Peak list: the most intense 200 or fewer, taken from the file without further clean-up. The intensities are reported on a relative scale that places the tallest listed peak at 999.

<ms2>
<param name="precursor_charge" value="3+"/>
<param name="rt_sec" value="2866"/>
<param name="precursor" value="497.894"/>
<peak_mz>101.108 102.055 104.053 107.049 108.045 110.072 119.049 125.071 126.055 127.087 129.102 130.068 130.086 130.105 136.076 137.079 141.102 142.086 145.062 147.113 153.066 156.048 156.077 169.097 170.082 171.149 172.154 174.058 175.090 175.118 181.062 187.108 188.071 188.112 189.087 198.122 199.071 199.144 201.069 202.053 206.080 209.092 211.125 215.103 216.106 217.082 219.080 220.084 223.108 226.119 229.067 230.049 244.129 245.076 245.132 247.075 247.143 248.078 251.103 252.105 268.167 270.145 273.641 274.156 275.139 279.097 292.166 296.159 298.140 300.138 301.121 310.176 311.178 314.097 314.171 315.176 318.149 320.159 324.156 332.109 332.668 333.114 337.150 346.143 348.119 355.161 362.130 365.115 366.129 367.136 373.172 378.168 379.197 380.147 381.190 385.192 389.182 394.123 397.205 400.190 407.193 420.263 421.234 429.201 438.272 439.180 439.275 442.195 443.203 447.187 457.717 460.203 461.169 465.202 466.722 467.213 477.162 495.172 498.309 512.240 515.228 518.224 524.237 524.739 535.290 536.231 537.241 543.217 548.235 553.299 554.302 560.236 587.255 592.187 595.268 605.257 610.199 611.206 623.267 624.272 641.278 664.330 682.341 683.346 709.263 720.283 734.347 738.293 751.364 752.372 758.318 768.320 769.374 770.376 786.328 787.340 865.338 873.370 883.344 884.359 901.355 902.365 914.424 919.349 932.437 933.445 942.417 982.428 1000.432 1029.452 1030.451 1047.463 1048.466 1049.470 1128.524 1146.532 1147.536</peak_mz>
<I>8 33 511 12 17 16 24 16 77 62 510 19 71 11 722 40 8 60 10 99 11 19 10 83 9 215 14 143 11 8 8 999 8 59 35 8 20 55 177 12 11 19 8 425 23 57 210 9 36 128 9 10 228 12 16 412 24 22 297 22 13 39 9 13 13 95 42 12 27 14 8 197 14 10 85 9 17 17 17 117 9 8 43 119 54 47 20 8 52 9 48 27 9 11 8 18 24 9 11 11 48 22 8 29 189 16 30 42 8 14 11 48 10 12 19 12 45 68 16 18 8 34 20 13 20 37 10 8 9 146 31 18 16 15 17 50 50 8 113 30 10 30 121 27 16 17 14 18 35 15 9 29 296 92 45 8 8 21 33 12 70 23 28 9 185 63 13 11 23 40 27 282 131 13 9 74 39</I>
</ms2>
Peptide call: MDVVDYSEDKYK (prob. 99%)
Modifications: none
Formula: C65H98N14O24S
Order not shown by the fragments: M1-D2
Peak assignments:
mz,ion
187.11,int. DV-CO
136.08,immonium Y
104.05,immonium M
129.10,y(1)-H2O
215.10,int. DV
247.08,b(2)
251.10,int. YS
769.37,y(6)
1047.46,y(8)
244.13,int. DK
171.15,int. VV-CO
219.08,a(2)
310.18,y(2)
438.27,y(3)
932.44,y(7)
553.30,y(4)
1048.47,y(8) iso1
682.34,y(5)
346.14,b(3)
332.11,int. SED
147.11,y(1)
279.10,int. DY
770.38,y(6) iso1
314.17,int. DVV
1146.53,y(9)
130.09,y(1)-NH3
495.17,int. DYSE
933.45,y(7) iso1
188.11,int. DV-CO iso1
217.08,int. SE
199.14,int. VV
348.12,int. DYS-H2O
366.13,int. DYS
373.17,int. EDK
407.19,int. DKY
460.20,int. SEDK
355.16,int. EDK-H2O
292.17,y(2)-H2O
1029.45,y(8)-H2O
137.08,immonium Y iso1
1147.54,y(9) iso1
223.11,int. YS-CO
751.36,y(6)-H2O
189.09,int. SE-CO
102.06,immonium E
554.30,y(4) iso1
664.33,y(5)-H2O
439.28,y(3) iso1
429.20,int. DVVD
914.42,y(7)-H2O
683.35,y(5) iso1
1030.45,y(8)-H2O iso1
378.17,int. VDY
216.11,int. DV iso1
252.11,int. YS iso1
248.08,b(2) iso1
420.26,y(3)-H2O
524.24,y(8) 2+
199.07,int. SE-H2O
535.29,y(4)-H2O
466.72,y(7) 2+
560.24,b(5)
385.19,y(6) 2+
318.15,a(3)
245.13,int. DK iso1
752.37,y(6)-H2O iso1
172.15,int. VV-CO iso1
311.18,y(2) iso1
1049.47,y(8) iso2
524.74,y(8) 2+ iso1
465.20,int. VDYS
245.08,int. ED
130.11,y(1)-H2O iso1
457.72,y(7)-H2O 2+
380.15,int. YSE
314.10,int. SED-H2O
367.14,int. DYS iso1
1128.52,y(9)-H2O
332.67,y(5)-H2O 2+
315.18,int. DVV iso1
220.08,a(2) iso1
229.07,b(2)-H2O
101.11,immonium K
333.11,int. SED iso1
515.23,y(8)-H2O 2+
211.13,y(3)-NH3 2+

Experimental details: Sample species: Haloferax volcanii. Conditions of this sample: material: cytoplasmic extract, nickel affinity eluate; extract: His6-tag co-affinity isolation, tryptic digest. Proteolytic enzyme: trypsin. MS instrument: LTQ Orbitrap Velos | fragmentation: HCD.